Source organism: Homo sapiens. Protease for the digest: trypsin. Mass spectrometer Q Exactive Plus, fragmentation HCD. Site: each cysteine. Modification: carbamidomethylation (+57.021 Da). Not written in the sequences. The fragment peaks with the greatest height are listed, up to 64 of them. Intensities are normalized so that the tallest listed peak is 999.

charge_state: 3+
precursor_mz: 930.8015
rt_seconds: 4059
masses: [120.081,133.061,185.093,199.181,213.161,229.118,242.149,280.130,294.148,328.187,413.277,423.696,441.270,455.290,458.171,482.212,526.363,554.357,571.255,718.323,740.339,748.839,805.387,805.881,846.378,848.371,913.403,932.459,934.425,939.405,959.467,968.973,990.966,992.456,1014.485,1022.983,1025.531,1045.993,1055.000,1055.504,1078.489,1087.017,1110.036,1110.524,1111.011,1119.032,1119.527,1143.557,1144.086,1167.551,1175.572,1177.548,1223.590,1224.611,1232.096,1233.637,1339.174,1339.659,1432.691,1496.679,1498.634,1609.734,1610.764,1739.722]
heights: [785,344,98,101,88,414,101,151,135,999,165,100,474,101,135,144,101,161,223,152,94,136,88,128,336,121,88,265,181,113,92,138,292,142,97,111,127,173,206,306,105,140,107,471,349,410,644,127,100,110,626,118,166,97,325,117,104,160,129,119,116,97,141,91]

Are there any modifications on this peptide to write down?
Yes. Modification entry: oxidation on M24.

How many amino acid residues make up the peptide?
The peptide is 25 residues long.

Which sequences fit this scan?
1. IDVLLQQIEELGSEGKVEEAQGMM(ox)K (fairly confident)
2. IDVLLQQIEELGSEGKVEEAQGM(ox)MK (doubtful)
The peaks do not settle the modification site.

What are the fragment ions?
{"y(2)": 294.15, "y(4)": 482.21, "y(8)": 939.41, "y(11)": 1223.59, "y(14)": 1496.68, "y(14)(2+)": 748.84, "y(15)": 1609.73, "y(15)(2+)": 805.39, "y(17)(2+)": 934.43, "y(18)(2+)": 990.97, "y(19)(2+)": 1055.00, "y(20)(2+)": 1119.03, "y(21)(2+)": 1175.57, "y(22)(2+)": 1232.10, "y(24)(2+)": 1339.17, "b(2)": 229.12, "b(3)": 328.19, "b(4)": 441.27, "b(5)": 554.36, "y(14)-NH3(2+)": 740.34, "y(19)-H2O(2+)": 1045.99, "y(20)-H2O(2+)": 1110.04, "y(20)-NH3(2+)": 1110.52, "a(4)": 413.28, "a(5)": 526.36, "internal-VL": 213.16, "internal-LQ": 242.15, "y(19)(2+)+i": 1055.50, "y(20)(2+)+i": 1119.53}

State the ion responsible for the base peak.
Peak at m/z 328.187, assigned b(3): the first 3 residues (IDV), charge 1+.

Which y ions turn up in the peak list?
y2, y4, y8, y11, y14, y15, y17, y18, y19, y20, y21, y22 and y24.

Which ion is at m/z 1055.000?
At m/z 1055.000 the ion is y(19)(2+), which denotes the last 19 residues (QIEELGSEGKVEEAQGMMK), charge 2+.

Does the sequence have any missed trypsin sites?
missed=1; after K16.